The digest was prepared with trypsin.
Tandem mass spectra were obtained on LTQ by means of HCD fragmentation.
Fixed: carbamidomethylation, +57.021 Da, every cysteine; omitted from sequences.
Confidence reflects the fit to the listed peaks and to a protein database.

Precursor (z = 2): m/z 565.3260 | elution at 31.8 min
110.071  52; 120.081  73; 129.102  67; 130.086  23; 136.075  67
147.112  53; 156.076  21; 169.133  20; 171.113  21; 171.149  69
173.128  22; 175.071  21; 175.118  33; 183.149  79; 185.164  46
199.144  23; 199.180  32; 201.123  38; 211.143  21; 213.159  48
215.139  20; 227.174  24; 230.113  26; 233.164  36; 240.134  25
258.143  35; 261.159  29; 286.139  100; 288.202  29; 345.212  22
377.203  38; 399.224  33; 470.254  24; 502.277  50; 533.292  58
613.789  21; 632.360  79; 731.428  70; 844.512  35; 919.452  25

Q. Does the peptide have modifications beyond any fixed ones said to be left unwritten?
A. None to report.

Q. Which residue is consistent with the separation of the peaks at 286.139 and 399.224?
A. The gap amounts to 113.085; the matching residue is leucine or isoleucine (L/I) at residue mass 113.084.

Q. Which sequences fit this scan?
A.
1) GDILVVGVTEK - 99%

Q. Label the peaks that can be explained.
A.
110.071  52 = none; 120.081  73 = none; 129.102  67 = y1-H2O; 130.086  23 = y1-NH3; 136.075  67 = none
147.112  53 = y1; 156.076  21 = none; 169.133  20 = none; 171.113  21 = none; 171.149  69 = none
173.128  22 = none; 175.071  21 = none; 175.118  33 = none; 183.149  79 = none; 185.164  46 = none
199.144  23 = none; 199.180  32 = none; 201.123  38 = none; 211.143  21 = none; 213.159  48 = none
215.139  20 = none; 227.174  24 = none; 230.113  26 = none; 233.164  36 = none; 240.134  25 = none
258.143  35 = a3; 261.159  29 = none; 286.139  100 = b3; 288.202  29 = none; 345.212  22 = none
377.203  38 = y3; 399.224  33 = b4; 470.254  24 = none; 502.277  50 = none; 533.292  58 = y5
613.789  21 = none; 632.360  79 = y6; 731.428  70 = y7; 844.512  35 = y8; 919.452  25 = none